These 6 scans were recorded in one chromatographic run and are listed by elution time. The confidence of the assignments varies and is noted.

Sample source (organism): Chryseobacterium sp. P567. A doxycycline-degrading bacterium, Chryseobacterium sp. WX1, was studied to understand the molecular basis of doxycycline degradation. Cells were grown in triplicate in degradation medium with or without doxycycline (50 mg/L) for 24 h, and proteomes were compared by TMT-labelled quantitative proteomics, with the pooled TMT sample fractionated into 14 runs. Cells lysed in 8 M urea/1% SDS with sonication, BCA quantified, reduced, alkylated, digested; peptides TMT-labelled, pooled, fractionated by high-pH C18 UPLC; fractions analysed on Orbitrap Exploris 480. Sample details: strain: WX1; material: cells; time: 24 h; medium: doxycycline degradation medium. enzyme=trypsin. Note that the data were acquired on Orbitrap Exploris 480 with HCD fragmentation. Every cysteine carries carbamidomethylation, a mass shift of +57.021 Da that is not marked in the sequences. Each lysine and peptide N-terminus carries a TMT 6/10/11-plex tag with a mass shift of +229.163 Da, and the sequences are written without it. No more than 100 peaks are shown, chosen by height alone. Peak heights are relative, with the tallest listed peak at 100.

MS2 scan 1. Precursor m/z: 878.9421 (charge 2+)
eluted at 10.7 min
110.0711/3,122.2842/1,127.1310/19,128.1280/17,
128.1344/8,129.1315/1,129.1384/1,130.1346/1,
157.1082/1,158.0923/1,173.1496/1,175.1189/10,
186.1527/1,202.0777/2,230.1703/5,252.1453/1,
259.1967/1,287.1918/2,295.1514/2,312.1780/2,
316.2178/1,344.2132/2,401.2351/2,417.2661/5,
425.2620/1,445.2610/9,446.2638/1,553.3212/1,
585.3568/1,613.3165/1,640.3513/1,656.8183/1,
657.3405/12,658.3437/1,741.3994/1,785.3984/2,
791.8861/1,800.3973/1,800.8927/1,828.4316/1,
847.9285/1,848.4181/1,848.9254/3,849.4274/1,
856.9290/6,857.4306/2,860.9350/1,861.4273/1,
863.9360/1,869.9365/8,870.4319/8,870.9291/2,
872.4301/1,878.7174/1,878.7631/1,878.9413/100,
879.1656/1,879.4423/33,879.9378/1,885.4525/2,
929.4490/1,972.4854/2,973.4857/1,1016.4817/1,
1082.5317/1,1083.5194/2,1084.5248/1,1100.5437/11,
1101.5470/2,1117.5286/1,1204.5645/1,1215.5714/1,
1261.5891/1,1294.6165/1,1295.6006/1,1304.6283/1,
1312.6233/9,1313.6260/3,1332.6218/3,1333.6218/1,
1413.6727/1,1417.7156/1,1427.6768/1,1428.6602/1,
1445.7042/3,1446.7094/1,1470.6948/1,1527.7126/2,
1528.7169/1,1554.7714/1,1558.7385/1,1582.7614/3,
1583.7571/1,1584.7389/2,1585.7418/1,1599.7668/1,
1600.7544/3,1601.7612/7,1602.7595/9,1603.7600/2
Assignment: none found

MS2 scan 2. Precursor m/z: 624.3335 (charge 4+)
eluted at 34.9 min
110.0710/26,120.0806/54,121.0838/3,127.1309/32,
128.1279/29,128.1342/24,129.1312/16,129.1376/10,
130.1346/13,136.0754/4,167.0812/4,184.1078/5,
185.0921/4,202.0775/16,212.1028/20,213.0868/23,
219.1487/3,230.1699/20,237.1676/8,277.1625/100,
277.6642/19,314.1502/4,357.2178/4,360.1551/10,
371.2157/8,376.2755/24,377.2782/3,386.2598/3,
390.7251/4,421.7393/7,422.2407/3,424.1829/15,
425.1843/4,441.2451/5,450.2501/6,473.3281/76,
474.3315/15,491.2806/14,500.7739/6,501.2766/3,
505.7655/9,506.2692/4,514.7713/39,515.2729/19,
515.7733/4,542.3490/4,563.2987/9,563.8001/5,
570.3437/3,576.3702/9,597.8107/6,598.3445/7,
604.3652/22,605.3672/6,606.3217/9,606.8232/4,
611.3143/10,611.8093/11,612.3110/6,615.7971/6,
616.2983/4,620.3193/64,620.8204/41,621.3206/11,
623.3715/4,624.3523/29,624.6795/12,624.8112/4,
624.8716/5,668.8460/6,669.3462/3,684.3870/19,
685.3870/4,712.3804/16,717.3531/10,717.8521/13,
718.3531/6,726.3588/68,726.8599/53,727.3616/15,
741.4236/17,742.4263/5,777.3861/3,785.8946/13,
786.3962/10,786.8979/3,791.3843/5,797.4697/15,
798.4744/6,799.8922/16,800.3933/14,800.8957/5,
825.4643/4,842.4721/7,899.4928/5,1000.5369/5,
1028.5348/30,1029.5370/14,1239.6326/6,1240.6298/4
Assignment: FNIHTGEPNPDFVLNN(-17.03)PK
Match confidence: possible
Next best: FNIHTGEPNPDFVLN(-17.03)NPK [unlikely]
The doubt is over which residue is modified.
Annotation for the first candidate: 277.16 -> y3-NH3++; 473.33 -> y2; 726.36 -> b11++; 620.32 -> b9++; 120.08 -> immonium F; 726.86 -> b11++ M+1; 620.82 -> b9++ M+1; 514.77 -> b7++; 127.13 -> reporter; 1028.53 -> b7; 128.13 -> reporter; 110.07 -> immonium H; 128.13 -> reporter; 376.28 -> y1; 213.09 -> int. PD; 604.37 -> b3; 212.10 -> int. PN; 230.17 -> tag ion; 277.66 -> y3-NH3++ M+1; 684.39 -> y4; 515.27 -> b7++ M+1; 741.42 -> b4; 799.89 -> b12++; 129.13 -> reporter; 797.47 -> y5; 424.18 -> int. PNPD; 727.36 -> b11++ M+2; 474.33 -> y2 M+1; 1029.54 -> b7 M+1; 491.28 -> b2; 800.39 -> b12++ M+1; 717.85 -> b11-NH3++; 130.13 -> reporter; 611.81 -> b9-NH3++; 621.32 -> b9++ M+2; 129.14 -> reporter; 717.35 -> b11-H2O++; 360.16 -> int. PDF; 611.31 -> b9-H2O++; 563.30 -> b8++; 505.77 -> b7-H2O++; 576.37 -> a3; 237.17 -> y2++; 371.22 -> b4++; 842.47 -> b5; 421.74 -> b5++; 718.35 -> b11-NH3++ M+1; 612.31 -> b9-NH3++ M+1; 1239.63 -> b9; 668.85 -> b10++; 798.47 -> y5 M+1; 450.25 -> b6++; 605.37 -> b3 M+1; 742.43 -> b4 M+1; 184.11 -> int. PN-CO; 1000.54 -> a7; 800.90 -> b12++ M+2; 791.38 -> b12-NH3++; 563.80 -> b8++ M+1; 899.49 -> b6; 441.25 -> b6-H2O++; 390.73 -> y5-NH3++; 515.77 -> b7++ M+2; 185.09 -> int. PD-CO; 685.39 -> y4 M+1; 425.18 -> int. PNPD M+1; 506.27 -> b7-H2O++ M+1; 1240.63 -> b9 M+1; 121.08 -> immonium F M+1; 377.28 -> y1 M+1; 669.35 -> b10++ M+1; 570.34 -> y3; 422.24 -> b5++ M+1

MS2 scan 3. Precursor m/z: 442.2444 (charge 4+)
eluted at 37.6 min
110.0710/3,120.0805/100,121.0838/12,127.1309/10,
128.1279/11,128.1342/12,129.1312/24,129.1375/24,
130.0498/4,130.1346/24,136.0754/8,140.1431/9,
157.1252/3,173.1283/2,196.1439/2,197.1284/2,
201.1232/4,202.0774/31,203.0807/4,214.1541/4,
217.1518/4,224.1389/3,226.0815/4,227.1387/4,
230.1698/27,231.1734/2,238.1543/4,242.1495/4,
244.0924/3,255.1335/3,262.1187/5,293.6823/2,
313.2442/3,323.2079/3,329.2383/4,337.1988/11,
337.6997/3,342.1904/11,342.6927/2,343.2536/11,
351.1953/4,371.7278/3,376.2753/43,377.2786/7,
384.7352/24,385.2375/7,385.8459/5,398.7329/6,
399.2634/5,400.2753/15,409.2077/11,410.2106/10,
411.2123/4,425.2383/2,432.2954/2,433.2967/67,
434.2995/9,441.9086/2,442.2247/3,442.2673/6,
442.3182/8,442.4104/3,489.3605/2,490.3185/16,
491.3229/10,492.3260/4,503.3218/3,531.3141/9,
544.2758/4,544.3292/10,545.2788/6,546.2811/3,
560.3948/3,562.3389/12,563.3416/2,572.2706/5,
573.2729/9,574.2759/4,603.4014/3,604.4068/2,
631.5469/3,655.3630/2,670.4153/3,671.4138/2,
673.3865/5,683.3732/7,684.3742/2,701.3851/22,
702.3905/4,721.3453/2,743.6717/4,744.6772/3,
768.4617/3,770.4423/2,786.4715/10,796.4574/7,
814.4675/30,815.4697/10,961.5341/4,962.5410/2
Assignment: IGMT(-18.01)SLFNEEGK
Match confidence: possible
Next best: IGMTS(-18.01)LFNEEGK [unlikely]
The doubt is over which residue is modified.
Annotation for the first candidate: 120.08 -> immonium F; 433.30 -> y2; 376.28 -> y1; 814.47 -> b6; 230.17 -> tag ion; 130.13 -> reporter; 129.13 -> reporter; 129.14 -> reporter; 701.39 -> b5; 400.28 -> b2; 121.08 -> immonium F M+1; 128.13 -> reporter; 562.34 -> y3; 343.25 -> b1; 128.13 -> reporter; 544.33 -> y3-H2O; 786.47 -> a6; 127.13 -> reporter; 815.47 -> b6 M+1; 434.30 -> y2 M+1; 531.31 -> b3; 377.28 -> y1 M+1; 683.37 -> b5-H2O; 796.46 -> b6-H2O; 262.12 -> int. FN; 673.39 -> a5; 702.39 -> b5 M+1; 961.53 -> b7; 217.15 -> y2++; 226.08 -> int. NE-H2O; 201.12 -> int. SL; 244.09 -> int. NE; 503.32 -> a3; 173.13 -> int. SL-CO; 962.54 -> b7 M+1; 231.17 -> tag ion M+1; 563.34 -> y3 M+1; 684.37 -> b5-H2O M+1

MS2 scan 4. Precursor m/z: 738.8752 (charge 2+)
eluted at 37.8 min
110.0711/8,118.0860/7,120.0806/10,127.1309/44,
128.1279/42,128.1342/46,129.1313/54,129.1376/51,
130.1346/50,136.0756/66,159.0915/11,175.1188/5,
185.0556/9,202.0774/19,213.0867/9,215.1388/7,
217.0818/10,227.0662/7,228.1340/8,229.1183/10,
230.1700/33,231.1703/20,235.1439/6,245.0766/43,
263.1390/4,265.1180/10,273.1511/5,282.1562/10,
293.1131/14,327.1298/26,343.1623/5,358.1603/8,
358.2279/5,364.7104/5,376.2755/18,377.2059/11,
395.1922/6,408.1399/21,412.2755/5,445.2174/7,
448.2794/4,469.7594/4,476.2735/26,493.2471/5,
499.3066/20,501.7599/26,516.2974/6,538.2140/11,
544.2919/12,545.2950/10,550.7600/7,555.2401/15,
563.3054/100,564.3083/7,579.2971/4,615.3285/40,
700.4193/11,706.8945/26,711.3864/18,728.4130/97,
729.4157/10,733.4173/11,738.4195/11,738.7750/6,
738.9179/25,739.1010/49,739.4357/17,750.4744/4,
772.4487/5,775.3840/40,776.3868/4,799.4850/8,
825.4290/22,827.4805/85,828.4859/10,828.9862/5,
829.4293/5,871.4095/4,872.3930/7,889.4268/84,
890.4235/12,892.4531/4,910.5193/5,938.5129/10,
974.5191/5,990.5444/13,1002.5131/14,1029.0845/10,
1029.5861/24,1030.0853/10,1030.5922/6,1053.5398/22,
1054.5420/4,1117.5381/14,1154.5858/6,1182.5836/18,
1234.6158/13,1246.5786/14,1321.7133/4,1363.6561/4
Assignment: M(+15.99)VSPDNLDELV
Match confidence: confident
Next best: nothing close
Annotation: 563.31 -> b3; 889.43 -> b6; 129.13 -> reporter; 129.14 -> reporter; 130.13 -> reporter; 128.13 -> reporter; 127.13 -> reporter; 128.13 -> reporter; 775.38 -> b5; 230.17 -> tag ion; 327.13 -> int. PDN; 476.27 -> b2; 1053.54 -> b8-CH4SO; 825.43 -> b6-CH4SO; 499.31 -> b3-CH4SO; 231.17 -> y2; 1182.58 -> b9-CH4SO; 711.39 -> b5-CH4SO; 555.24 -> int. PDNLD; 1117.54 -> b8; 1002.51 -> b7; 1246.58 -> b9; 890.42 -> b6 M+1; 377.21 -> b1; 938.51 -> b7-CH4SO; 358.16 -> int. LDE; 564.31 -> b3 M+1; 872.39 -> b6-NH3; 118.09 -> y1; 412.28 -> b2-CH4SO; 974.52 -> a7; 343.16 -> int. DNL; 871.41 -> b6-H2O; 776.39 -> b5 M+1; 1054.54 -> b8-CH4SO M+1; 448.28 -> a2

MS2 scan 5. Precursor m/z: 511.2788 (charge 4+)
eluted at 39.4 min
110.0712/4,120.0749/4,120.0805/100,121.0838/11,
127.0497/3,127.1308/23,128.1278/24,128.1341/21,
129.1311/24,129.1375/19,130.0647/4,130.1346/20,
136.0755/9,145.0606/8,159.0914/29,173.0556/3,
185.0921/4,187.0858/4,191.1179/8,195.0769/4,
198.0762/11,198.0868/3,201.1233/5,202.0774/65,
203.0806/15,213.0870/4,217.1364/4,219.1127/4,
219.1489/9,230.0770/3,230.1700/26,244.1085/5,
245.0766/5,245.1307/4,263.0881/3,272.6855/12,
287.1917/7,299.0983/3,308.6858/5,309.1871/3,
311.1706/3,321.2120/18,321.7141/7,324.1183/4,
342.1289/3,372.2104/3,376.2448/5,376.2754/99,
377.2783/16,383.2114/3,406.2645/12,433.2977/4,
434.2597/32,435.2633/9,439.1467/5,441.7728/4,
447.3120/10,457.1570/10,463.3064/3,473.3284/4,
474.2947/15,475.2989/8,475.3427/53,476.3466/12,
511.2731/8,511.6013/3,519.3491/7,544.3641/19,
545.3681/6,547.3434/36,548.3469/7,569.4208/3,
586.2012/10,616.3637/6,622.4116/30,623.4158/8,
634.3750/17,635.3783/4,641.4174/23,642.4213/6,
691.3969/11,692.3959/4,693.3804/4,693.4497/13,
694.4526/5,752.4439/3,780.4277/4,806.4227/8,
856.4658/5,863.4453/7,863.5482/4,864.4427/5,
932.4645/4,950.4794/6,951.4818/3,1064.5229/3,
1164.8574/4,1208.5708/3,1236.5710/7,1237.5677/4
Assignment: GFLSGN(+0.98)GSNN(+0.98)GLAFVK
Match confidence: probable
Next best: nothing close
Annotation: 120.08 -> immonium F; 376.28 -> y1; 475.34 -> y2; 547.34 -> b3; 434.26 -> b2; 622.41 -> y3; 230.17 -> tag ion; 128.13 -> reporter; 129.13 -> reporter; 127.13 -> reporter; 128.13 -> reporter; 130.13 -> reporter; 129.14 -> reporter; 634.38 -> b4; 377.28 -> y1 M+1; 693.45 -> y4; 476.35 -> y2 M+1; 406.26 -> a2; 691.40 -> b5; 121.08 -> immonium F M+1; 435.26 -> b2 M+1; 806.42 -> b6; 145.06 -> int. SG; 623.42 -> y3 M+1; 191.12 -> int. AF-CO; 1236.57 -> b11; 287.19 -> b1; 519.35 -> a3; 548.35 -> b3 M+1; 863.45 -> b7; 616.36 -> b4-H2O; 950.48 -> b8; 694.45 -> y4 M+1; 864.44 -> b7 M+1; 201.12 -> int. LS; 1237.57 -> b11 M+1; 635.38 -> b4 M+1; 692.40 -> b5 M+1; 219.11 -> int. AF; 932.46 -> b8-H2O; 863.55 -> y6; 951.48 -> b8 M+1; 173.06 -> int. GN(+0.98); 127.05 -> int. SG-H2O; 1208.57 -> a11; 1064.52 -> b9; 230.08 -> int. NN(+0.98)

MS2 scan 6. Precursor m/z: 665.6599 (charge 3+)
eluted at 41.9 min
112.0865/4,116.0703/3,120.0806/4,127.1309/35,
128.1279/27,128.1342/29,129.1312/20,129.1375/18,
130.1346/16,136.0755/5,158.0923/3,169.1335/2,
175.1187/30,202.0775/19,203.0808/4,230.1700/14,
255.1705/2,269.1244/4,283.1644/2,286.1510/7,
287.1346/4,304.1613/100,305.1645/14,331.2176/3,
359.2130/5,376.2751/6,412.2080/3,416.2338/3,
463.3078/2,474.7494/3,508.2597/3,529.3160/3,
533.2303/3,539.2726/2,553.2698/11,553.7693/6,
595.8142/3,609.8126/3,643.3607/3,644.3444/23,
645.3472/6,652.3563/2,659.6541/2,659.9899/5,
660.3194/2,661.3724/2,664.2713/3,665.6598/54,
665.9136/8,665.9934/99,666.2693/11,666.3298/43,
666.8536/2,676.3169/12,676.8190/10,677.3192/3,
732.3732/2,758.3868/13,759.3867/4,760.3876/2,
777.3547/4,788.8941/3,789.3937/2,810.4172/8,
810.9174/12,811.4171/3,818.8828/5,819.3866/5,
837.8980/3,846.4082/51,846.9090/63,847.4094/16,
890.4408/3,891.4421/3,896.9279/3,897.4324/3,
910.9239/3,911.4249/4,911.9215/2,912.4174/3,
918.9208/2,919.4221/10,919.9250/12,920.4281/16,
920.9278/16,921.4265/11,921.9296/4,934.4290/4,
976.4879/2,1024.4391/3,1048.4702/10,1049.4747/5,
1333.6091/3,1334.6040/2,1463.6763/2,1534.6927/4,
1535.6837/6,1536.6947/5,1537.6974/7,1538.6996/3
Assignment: not identified